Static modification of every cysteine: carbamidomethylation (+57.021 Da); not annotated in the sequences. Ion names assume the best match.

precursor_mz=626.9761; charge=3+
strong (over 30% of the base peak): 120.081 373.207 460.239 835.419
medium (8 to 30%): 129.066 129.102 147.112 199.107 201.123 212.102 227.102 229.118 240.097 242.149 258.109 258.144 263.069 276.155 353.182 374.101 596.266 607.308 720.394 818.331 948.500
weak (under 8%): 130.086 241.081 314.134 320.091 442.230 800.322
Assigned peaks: 120.081 immonium F, 129.102 y1-H2O, 130.086 y1-NH3, 147.112 y1, 199.107 int. PE-CO, 201.123 int. ID-CO, 227.102 int. PE, 229.118 int. ID, 240.097 b2-H2O, 241.081 b2-NH3, 242.149 int. QL, 258.109 b2, 258.144 y2-H2O, 263.069 int. DM[Oxidation], 276.155 y2, 314.134 int. SPE, 320.091 int. DM[Oxidation]G, 353.182 b3-H2O, 373.207 y3, 442.230 y4-H2O, 460.239 y4, 596.266 b5-H2O, 607.308 y5, 720.394 y6, 800.322 b7-H2O, 818.331 b7, 835.419 y7, 948.500 y8
Top hit: EQLQDM[Oxidation]GLIDLFSPEK (prob. 99%)
Modified residues: oxidation on M6
Calculated mass: 1877.9081 Da
Precursor error: -0.9 ppm
Bond coverage: 10 of 15
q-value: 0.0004
Taxon: Mus musculus
Order taken from the database: E1-Q2, L3-G7

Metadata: The sample was sourced from Mus musculus. The study used heparin affinity proteomics to identify heparin-binding proteins in pancreas and plasma of normal mice and mice with caerulein-induced acute pancreatitis. This dataset covers the heparin-bound fraction of plasma from normal mice and mice with acute pancreatitis. Sample conditions: strain: CD1; material: plasma; extract: heparin-bound fraction; health: normal pancreas. The enzyme used for digestion was trypsin. The mass spectrometer was Q Exactive.